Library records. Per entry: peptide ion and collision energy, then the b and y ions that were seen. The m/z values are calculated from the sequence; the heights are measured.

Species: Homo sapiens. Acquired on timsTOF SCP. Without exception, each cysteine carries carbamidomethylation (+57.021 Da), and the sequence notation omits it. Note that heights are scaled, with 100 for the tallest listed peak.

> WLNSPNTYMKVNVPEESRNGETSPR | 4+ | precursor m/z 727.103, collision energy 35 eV
272.172 13 y2
295.151 37 y5(2+)
300.171 25 b2
414.214 11 b3
460.251 14 y4
501.246 11 b4
502.249 36 y9(2+)
566.771 24 y10(2+)
631.292 18 y11(2+)
646.315 8 y6
679.818 100 y12(2+)
724.853 45 b12(2+)
729.353 10 y13(2+)
760.358 10 y7
774.387 13 b13(2+)
786.374 68 y14(2+)
813.389 22 b7
835.908 20 y15(2+)
899.956 27 y16(2+)
965.476 27 y17(2+)

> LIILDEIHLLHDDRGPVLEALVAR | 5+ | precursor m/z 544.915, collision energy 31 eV
227.175 90 b2
246.156 95 y2
345.224 63 y3
458.309 54 y4
529.346 88 y5
658.388 63 y6
771.472 60 y7
774.418 31 y14(2+)
830.960 100 y15(2+)

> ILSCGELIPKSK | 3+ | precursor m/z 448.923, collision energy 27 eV
314.207 32 b3
362.240 51 y3
459.293 100 y4
559.797 30 y10(2+)
572.377 25 y5
616.339 44 y11(2+)
660.302 16 b6
685.461 33 y6
814.503 34 y7
871.525 23 y8

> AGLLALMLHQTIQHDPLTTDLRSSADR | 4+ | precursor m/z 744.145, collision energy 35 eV
242.150 41 b3
355.234 55 b4
402.720 61 y7(2+)
426.271 42 b5
448.215 29 y4
460.233 43 y8(2+)
535.247 7 y5
539.355 24 b6
561.281 49 y10(2+)
617.823 43 y11(2+)
666.349 100 y12(2+)
670.396 40 b7
723.863 64 y13(2+)
764.427 29 b14(2+)
783.480 16 b8
792.392 50 y14(2+)
804.432 36 y7
821.940 49 b15(2+)
856.422 34 y15(2+)
912.964 53 y16(2+)
920.539 25 b9
963.487 36 y17(2+)
1027.517 29 y18(2+)
1028.056 71 b19(2+)
1085.570 28 b20(2+)
1096.046 30 y19(2+)

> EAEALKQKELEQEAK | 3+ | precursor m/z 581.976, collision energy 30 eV
218.150 63 y2
347.193 38 y3
475.251 49 y4
604.294 36 y5
615.838 97 y10(2+)
672.380 86 y11(2+)
707.899 45 y12(2+)
717.378 45 y6
772.420 100 y13(2+)
807.938 49 y14(2+)
846.420 76 y7

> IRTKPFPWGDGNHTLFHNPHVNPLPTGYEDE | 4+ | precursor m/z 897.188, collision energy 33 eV
263.087 100 y2
270.192 28 b2
392.130 21 y3
499.335 24 b4
513.798 30 b8(2+)
555.193 27 y4
599.822 36 b10(2+)
612.215 24 y5
628.333 38 b11(2+)
685.354 21 b12(2+)
713.262 21 y6
743.456 22 b6
753.884 26 b13(2+)
804.408 39 b14(2+)
810.315 22 y7
860.950 37 b15(2+)
934.484 17 b16(2+)
1020.452 23 y9
1108.561 16 b19(2+)
1134.495 25 y10

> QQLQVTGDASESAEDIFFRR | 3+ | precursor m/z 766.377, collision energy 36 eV
257.124 90 b2
331.220 39 y2
369.724 64 y5(2+)
370.208 62 b3
427.238 88 y6(2+)
498.267 37 b4
527.277 26 y8(2+)
570.793 68 y9(2+)
597.336 19 b5
625.357 46 y4
698.383 71 b6
714.349 87 y12(2+)
738.441 31 y5
755.405 29 b7
771.863 67 y13(2+)
800.374 37 y14(2+)
850.897 54 y15(2+)
853.468 11 y6
870.432 63 b8
900.432 53 y16(2+)
941.469 16 b9
964.461 100 y17(2+)
982.510 8 y7
1021.003 62 y18(2+)

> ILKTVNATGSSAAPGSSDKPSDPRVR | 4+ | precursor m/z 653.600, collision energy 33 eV
264.174 93 y4(2+)
335.218 74 b6(2+)
370.737 36 b7(2+)
456.318 44 b4
477.778 100 y8(2+)
493.287 59 b10(2+)
527.341 76 y4
535.291 99 y9(2+)
622.323 38 y11(2+)
650.834 61 y12(2+)
669.429 38 b6
699.360 77 y13(2+)
729.400 17 y6
734.879 20 y14(2+)
740.466 45 b7
770.397 53 y15(2+)
813.913 50 y16(2+)
826.453 30 y7
841.514 21 b8
857.429 20 y17(2+)
885.940 49 y18(2+)
1072.600 38 b11

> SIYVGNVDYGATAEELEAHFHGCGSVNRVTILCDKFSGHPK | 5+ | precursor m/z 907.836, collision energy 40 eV
244.166 96 y2
263.143 47 y5(2+)
364.187 100 b3
381.224 62 y3
463.255 22 b4
520.277 77 b5
525.278 32 y5
594.795 60 y10(2+)
634.320 52 b6
651.337 57 y11(2+)
672.346 66 y6
733.388 74 b7
800.441 38 y7
848.415 80 b8
1075.499 60 y9
1084.003 60 b20(2+)

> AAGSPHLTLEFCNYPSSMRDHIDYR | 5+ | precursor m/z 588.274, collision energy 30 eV
261.127 45 b6(2+)
338.182 100 y2
424.735 41 b9(2+)
453.209 66 y3
489.256 37 b10(2+)
553.264 31 y8(2+)
566.293 27 y4
640.296 37 y10(2+)
688.822 62 y11(2+)
703.352 22 y5
735.378 21 b8
770.354 50 y12(2+)
818.379 25 y6
827.376 38 y13(2+)
848.462 27 b9
907.391 50 y14(2+)
1124.573 21 b11

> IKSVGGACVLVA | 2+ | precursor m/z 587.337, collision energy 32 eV
329.218 61 b3
428.287 75 b4
485.308 63 b5
542.330 11 b6
561.307 35 y5
613.367 64 b7
632.344 54 y6
773.397 100 b8
845.455 63 y9
872.466 81 b9
985.550 49 b10

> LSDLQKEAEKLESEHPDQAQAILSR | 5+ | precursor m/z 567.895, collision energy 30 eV
262.151 60 y2
316.150 48 b3
375.235 43 y3
429.234 18 b4
488.319 100 y4
507.759 93 b9(2+)
557.293 31 b5
559.356 45 y5
571.806 37 b10(2+)
628.348 48 b11(2+)
685.388 46 b6
687.415 8 y6
790.887 50 y14(2+)
814.430 29 b7
847.429 6 y15(2+)
1098.590 35 y10

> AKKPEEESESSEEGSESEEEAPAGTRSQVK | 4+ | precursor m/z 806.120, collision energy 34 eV
328.234 61 b3
406.711 89 b7(2+)
472.270 77 y9(2+)
554.330 66 b5
558.264 71 b10(2+)
601.780 100 b11(2+)
617.373 10 y5
636.831 91 y12(2+)
666.302 89 b12(2+)
730.823 44 b13(2+)
744.868 64 y14(2+)
775.442 40 y7
812.415 37 b7
846.479 73 y8
881.416 33 y17(2+)
899.447 29 b8
943.532 9 y9
945.937 46 y18(2+)
1053.975 80 y20(2+)
1202.554 19 b11
1331.596 45 b12

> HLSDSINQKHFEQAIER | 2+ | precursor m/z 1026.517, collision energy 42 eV
304.162 100 y2
453.209 36 b4
540.241 60 b5
616.341 81 y5
745.384 91 y6
892.452 81 y7